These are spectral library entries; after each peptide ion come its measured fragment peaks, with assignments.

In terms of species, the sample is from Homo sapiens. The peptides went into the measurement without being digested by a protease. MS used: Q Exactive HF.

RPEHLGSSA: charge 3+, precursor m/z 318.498
70.0659 90 (imm. P)
72.0816 295
74.0610 66
83.6663 58
83.6723 86
83.6780 64
84.0816 378
85.0654 31
86.0972 600 (imm. L/I)
87.0561 35
90.0557 286 (y1)
100.1128 29
104.0535 657
110.0718 192 (imm. H)
129.1027 451
130.0866 32
130.7269 43
130.7362 135
130.7484 64
136.0760 77
147.1133 66
156.0771 29
175.0723 35
180.0084 81
186.0879 34
188.0921 99
201.0697 36
201.1355 36
207.0320 134
208.8139 30
235.1196 47
246.1820 75
246.6382 136
248.0343 33
254.1611 89 (b2)
256.0852 30
259.1156 1000
260.6357 223 (b4^2)
295.0905 40
295.6804 100
300.1440 42
301.0971 29
342.1889 76
354.2190 44
375.2070 42
383.2038 112 (b3)
402.7328 36
462.2574 34
492.2688 40 (a4)
520.2632 730 (b4)
522.9642 38
548.3055 183
576.3005 360
591.1887 58
600.3367 154
633.3481 40 (b5)
637.2587 262
687.3687 70
690.3689 311 (b6)
704.3951 456
722.4059 173
759.3895 374 (b7-18)
782.6862 33
821.4749 273
P(correct): 0.99

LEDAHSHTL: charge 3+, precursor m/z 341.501
72.0816 76
74.0608 148 (imm. T)
84.0450 54 (imm. E-18)
84.0814 130
86.0971 1000 (imm. L/I)
102.0555 53 (imm. E)
110.0717 205 (imm. H)
120.0813 53
129.1025 369
130.0865 43
130.7720 39
132.1021 57 (y1)
136.0759 66
147.1129 54
173.0816 28
187.1443 33
199.0719 29
207.0990 32
209.1399 25
211.0909 38
215.1393 80 (a2)
225.0984 101
233.1500 71 (y2)
237.1344 72
240.1346 87
244.1657 74
245.0772 30
258.1453 24
275.2075 43
297.6536 33 (y5^2)
310.1765 38
323.1104 70
332.2081 134
350.2187 172
352.1979 26 (y3-18)
357.6517 44
359.0283 40
366.6564 35
371.6479 39
381.6802 33 (y7-18^2)
407.1670 56
417.1440 25
422.2115 25
435.1628 29
439.2310 66 (y4-18)
440.2242 28
454.2344 41
457.2418 29 (y4)
522.1949 43
567.3143 24
568.3173 119
576.2906 68 (y5-18)
631.2593 210
641.2416 25
647.3209 51 (y6-18)
649.2703 31
650.2825 28
659.2521 132
677.2643 60
683.3721 41
760.2987 110
778.3113 86
873.3842 179 (b8-18)
891.3932 54 (b8)
P(correct): 0.99

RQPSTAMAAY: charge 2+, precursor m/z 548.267
82.2894 18
83.0882 22
83.6648 78
83.6716 99
83.6774 73
84.0452 20 (imm. Q-17)
86.4448 17
93.1491 45
104.0536 470 (imm. M)
105.1581 25
112.8346 22
115.0870 36 (internal AA-28)
119.6459 29
130.7117 26
130.7236 66
130.7359 188
130.7475 146
131.3071 21
134.6583 22
134.6653 20
136.0762 348 (imm. Y)
143.0818 35 (internal AA)
165.0553 198
169.2337 22
175.0912 22 (internal AM-28)
182.0818 701 (y1)
187.6271 23
198.6986 25
203.0858 37 (internal AM)
204.7186 23
253.1191 312 (y2)
285.1672 33 (b2)
312.1667 89 (b6-18^2)
386.6929 116 (b7^2)
404.2011 28
413.2045 30 (b8-18^2)
422.2112 165 (b8^2)
522.9432 58
552.2917 41 (b5-18)
641.3369 1000 (b6)
712.3763 33
744.3863 118 (a7)
772.3773 905 (b7)
815.4210 475 (a8)
843.4152 935 (b8)
872.1571 40
886.4602 360 (a9)
914.4526 542 (b9)
986.9364 36
P(correct): 0.99